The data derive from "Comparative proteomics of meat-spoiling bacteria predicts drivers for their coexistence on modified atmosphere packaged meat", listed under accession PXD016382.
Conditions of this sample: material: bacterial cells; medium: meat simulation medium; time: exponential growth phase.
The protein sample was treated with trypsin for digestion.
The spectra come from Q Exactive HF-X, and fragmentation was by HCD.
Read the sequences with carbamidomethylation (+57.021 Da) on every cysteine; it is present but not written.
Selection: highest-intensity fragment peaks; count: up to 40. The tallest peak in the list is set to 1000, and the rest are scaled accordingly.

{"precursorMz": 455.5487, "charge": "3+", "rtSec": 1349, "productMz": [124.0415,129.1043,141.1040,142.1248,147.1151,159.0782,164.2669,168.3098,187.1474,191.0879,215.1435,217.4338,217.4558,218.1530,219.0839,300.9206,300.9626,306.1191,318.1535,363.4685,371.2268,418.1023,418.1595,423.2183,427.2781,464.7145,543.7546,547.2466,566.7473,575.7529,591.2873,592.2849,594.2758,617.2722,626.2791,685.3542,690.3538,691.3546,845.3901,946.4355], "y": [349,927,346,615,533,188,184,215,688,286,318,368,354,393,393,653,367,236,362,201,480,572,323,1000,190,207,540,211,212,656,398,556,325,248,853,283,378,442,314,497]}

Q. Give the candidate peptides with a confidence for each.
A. {"ITGM[Oxidation]TCAHCVAK": 0.99}

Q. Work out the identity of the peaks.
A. [(129.1043, "y1-H2O"), (147.1151, "y1"), (187.1474, "a2"), (215.1435, "b2"), (218.1530, "y2"), (306.1191, "TGM[Oxidation] internal"), (464.7145, "y8-H2O 2+"), (543.7546, "y10-CH4SO 2+"), (547.2466, "y9 2+"), (566.7473, "y10-H2O 2+"), (575.7529, "y10 2+"), (594.2758, "y11-CH4SO 2+"), (617.2722, "y11-H2O 2+"), (626.2791, "y11 2+"), (685.3542, "y6"), (845.3901, "y7"), (946.4355, "y8")]

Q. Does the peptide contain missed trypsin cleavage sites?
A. No site was missed.

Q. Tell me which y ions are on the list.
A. y1, y2, y6, y7, y8, y9, y10 and y11.